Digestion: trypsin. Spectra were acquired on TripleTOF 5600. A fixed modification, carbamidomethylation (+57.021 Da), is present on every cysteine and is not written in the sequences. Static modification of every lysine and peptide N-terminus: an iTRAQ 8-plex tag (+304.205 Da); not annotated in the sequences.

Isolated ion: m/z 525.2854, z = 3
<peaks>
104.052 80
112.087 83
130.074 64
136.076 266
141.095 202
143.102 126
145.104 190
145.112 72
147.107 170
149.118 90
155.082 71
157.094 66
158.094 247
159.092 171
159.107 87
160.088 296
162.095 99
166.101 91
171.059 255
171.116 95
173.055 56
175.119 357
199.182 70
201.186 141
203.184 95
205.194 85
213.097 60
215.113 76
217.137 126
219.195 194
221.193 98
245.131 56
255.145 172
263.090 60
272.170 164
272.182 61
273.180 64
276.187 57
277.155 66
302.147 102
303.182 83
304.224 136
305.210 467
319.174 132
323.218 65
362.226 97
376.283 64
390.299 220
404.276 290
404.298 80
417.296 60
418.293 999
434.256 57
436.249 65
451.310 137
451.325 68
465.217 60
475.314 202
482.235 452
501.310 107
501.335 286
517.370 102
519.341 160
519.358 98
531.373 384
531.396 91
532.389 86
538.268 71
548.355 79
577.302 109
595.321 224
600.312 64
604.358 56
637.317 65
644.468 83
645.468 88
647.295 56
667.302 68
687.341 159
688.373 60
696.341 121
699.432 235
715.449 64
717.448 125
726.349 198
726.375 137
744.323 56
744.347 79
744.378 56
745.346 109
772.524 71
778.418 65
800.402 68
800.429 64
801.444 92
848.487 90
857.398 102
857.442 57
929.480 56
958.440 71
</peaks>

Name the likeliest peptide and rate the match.
  LTPTMMLYSGR (99%)

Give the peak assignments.
Imm-M: 104.052
Imm-R-NH3: 112.087
Imm-Y: 136.076
y1-NH3: 158.094
y3++: 160.088
y1: 175.119
y2-NH3: 215.113
y3-NH3: 302.147
whole tag: 305.210
y3: 319.174
a1: 390.299
b1: 418.293
y4-NH3: 465.217
y4: 482.235
b2-H2O: 501.335
b2: 519.341
y5-H2O: 577.302
y5: 595.321
b4-H2O: 699.432
b4: 717.448
y6: 726.349
b5: 848.487
y7: 857.398
y8: 958.440
Further peaks fit a co-eluting peptide: IIIQLSAQEPR, charge 3, m/z 524.65; its peaks: y2 272.170, y5 600.312, b3 644.468, y6 687.341, b4 772.524, y7 800.429